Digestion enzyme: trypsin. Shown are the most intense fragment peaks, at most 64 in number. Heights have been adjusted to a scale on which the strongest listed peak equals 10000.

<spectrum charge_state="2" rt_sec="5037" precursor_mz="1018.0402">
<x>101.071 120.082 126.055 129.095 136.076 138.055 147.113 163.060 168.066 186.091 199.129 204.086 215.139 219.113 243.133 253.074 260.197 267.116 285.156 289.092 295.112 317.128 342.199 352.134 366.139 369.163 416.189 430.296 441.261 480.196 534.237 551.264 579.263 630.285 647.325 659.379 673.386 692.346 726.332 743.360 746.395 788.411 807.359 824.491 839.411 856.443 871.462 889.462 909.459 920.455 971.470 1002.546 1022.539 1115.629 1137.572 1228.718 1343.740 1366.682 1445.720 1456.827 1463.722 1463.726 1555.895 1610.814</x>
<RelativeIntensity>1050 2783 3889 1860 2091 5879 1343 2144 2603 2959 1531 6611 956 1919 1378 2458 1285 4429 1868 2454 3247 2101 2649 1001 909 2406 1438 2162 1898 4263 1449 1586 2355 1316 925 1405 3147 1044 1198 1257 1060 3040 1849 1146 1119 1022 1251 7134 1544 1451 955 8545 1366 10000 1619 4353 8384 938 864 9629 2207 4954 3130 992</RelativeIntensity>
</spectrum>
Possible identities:
1. YMGQVLDILLTDNEGIIK: high, 99%
Modifications: none
Elemental formula: C91H151N21O29S
Monoisotopic mass: 2034.0707 Da
Precursor mass error: -2.4 ppm
Explained intensity: 53%
Bond coverage: 13 of 17
Neutral mass: 2034.066 Da
Order not fixed by the main ion series: Y1-M2, N13-I16
Peaks accounted for: imm(Q) 101.071 | imm(Y) 136.076 | y1 147.113 | internal-LT 215.139 | y2 260.197 | a2 267.116 | internal-GQV 285.156 | b2 295.112 | internal-MGQ 317.128 | b3 352.134 | b4 480.196 | a5 551.264 | b5 579.263 | y6 673.386 | b6 692.346 | y7 788.411 | y8-H2O 871.462 | y8 889.462 | b8 920.455 | y9 1002.546 | y10 1115.629 | y11 1228.718 | y12 1343.740 | y13 1456.827 | y14 1555.895